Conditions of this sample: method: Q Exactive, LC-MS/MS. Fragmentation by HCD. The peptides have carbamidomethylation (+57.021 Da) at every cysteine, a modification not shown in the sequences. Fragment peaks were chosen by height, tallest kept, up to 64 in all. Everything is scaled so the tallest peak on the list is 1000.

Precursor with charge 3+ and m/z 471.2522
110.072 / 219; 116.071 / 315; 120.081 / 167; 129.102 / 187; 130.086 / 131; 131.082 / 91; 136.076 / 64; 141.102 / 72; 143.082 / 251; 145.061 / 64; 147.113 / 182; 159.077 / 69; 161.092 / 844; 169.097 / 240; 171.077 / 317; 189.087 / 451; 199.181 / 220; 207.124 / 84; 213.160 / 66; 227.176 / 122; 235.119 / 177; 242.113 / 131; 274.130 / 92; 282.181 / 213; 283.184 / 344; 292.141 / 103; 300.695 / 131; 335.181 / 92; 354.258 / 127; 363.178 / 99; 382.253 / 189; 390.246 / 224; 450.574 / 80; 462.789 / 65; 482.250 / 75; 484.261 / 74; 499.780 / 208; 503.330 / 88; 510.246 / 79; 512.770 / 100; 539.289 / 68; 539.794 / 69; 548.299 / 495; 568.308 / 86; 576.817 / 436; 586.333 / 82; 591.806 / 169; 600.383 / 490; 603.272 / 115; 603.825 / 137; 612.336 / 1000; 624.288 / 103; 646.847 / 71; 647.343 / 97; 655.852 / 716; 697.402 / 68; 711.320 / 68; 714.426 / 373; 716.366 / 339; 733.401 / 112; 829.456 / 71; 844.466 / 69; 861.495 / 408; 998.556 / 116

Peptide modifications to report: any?
No modifications to list.

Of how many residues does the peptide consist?
The peptide has 13 residues.

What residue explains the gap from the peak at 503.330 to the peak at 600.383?
For a gap of 97.053, the match is proline (P), with residue mass 97.053.

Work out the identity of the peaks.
{"imm(H)": 110.072, "imm(F)": 120.081, "y1-H2O": 129.102, "y1-NH3": 130.086, "internal SA-CO": 131.082, "y1": 147.113, "internal SA": 159.077, "a2": 161.092, "b2-H2O": 171.077, "b2": 189.087, "internal PH-CO": 207.124, "internal PH": 235.119, "b3-H2O": 242.113, "internal GPH": 292.141, "y5++": 300.695, "internal AGPH": 363.178, "y3": 390.246, "y8++": 499.780, "y4": 503.330, "y9-NH3++": 539.794, "y10-NH3++": 568.308, "y10++": 576.817, "y5": 600.383, "y11-NH3++": 603.825, "y11++": 612.336, "y12-H2O++": 646.847, "y12-NH3++": 647.343, "y12++": 655.852, "y6-NH3": 697.402, "y6": 714.426, "y7-NH3": 844.466, "y7": 861.495, "y8": 998.556}

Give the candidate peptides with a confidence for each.
TSAGPHFNPLSRK
ID confidence: very strong, 99%

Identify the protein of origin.
Superoxide dismutase [Cu-Zn] (SOD1, P00441), residues 59 to 71.

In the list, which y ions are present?
y1, y3, y4, y5, y6, y7, y8, y10, y11 and y12.